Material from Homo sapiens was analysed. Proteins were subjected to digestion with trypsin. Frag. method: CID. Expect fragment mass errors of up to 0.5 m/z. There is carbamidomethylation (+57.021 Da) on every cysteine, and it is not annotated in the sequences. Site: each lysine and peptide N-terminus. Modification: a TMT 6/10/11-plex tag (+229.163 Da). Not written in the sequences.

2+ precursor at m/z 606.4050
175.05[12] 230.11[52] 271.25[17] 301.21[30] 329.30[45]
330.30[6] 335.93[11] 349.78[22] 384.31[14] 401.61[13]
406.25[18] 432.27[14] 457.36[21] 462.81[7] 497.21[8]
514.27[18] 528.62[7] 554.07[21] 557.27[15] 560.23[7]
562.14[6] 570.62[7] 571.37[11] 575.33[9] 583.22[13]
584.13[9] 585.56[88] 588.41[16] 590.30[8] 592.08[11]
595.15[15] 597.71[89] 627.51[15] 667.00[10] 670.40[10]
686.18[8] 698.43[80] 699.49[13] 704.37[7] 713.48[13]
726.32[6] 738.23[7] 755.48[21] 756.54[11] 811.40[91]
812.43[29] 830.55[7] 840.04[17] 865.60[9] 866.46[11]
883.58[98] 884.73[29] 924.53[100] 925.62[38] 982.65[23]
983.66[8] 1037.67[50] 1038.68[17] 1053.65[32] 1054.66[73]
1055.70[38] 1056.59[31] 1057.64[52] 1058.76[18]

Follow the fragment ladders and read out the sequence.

Precursor neutral mass is 1210.795 Da (m/z 606.4050, charge state 2+).

With water plus a proton (19.018) as the starting point, the y ladder from the C-terminus reads:
y1 175.05: +156.03 = R
y(n) 514.27: +339.22 = a gap, not read here
y(n) 627.51: +113.24 = L/I
y(n) 755.48: +127.97 = Q
y(n) 883.58: +128.10 = Q
Remainder from the last y ion to MH+: 328.22 = V with the terminal +229.16

Reading from the N-terminal end, the b series starts at a proton (1.007):
b1 329.30: +328.29 = V with the terminal +229.16
b2 457.36: +128.06 = Q
b3 585.56: +128.20 = Q
b4 698.43: +112.87 = L/I
b5 811.40: +112.97 = L/I
b6 924.53: +113.13 = L/I
b7 1037.67: +113.14 = L/I
MH+ minus water minus the last b ion: 156.12 = R

The peptide in the match is VQQILLLR, at 1210.796 Da by calculation. The ladders do not distinguish L from I.

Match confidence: 0.99
Labelled peaks: 175.05 -> y(1); 271.25 -> y(2)-17; 301.21 -> a(1); 329.30 -> b(1); 384.31 -> y(3)-17; 457.36 -> b(2); 497.21 -> y(4)-17; 514.27 -> y(4); 557.27 -> a(3); 585.56 -> b(3); 597.71 -> precursor-18(2+); 627.51 -> y(5); 698.43 -> b(4); 699.49 -> b(4) 13C; 755.48 -> y(6); 756.54 -> y(6) 13C; 811.40 -> b(5); 812.43 -> b(5) 13C; 866.46 -> y(7)-17; 883.58 -> y(7); 884.73 -> y(7) 13C; 924.53 -> b(6); 925.62 -> b(6) 13C; 1037.67 -> b(7); 1038.68 -> b(7) 13C